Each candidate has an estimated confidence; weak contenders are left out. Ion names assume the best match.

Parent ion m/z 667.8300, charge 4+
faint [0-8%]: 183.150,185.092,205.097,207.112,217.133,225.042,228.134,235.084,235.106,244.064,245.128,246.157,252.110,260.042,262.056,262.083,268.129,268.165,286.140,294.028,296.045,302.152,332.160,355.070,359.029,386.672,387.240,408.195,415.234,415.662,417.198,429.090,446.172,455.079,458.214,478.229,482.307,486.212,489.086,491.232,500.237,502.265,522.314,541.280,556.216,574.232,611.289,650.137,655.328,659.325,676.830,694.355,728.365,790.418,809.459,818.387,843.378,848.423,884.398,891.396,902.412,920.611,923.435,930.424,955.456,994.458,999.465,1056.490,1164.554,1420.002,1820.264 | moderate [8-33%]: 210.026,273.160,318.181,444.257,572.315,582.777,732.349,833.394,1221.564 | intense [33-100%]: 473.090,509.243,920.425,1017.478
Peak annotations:
207.112 a(2)
235.106 b(2)
458.214 a(4)
478.229 y(7)++
486.212 b(4)
491.232 b(8)++
541.280 y(4)
655.328 y(5)
676.830 b(12)++
728.365 y(18)+++
818.387 y(6)
848.423 b(15)-H2O++
955.456 y(7)
1056.490 y(8)
Best hit: YANHPNRQSGVQFLTHYNTHQR (0.90)
Mods: none; Formula: C116H170N40O34; Explained intensity: 7%; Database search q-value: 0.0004; Protein: Enoyl-CoA hydratase/isomerase domain-containing protein (LtaPh_3633800, A0A640KUU3); Location: 60-81

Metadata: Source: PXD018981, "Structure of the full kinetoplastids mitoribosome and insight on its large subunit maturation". The study's record names Leishmania tarentolae and Trypanosoma cruzi cruzi. Protease: trypsin. Acquisition: HCD on Q Exactive.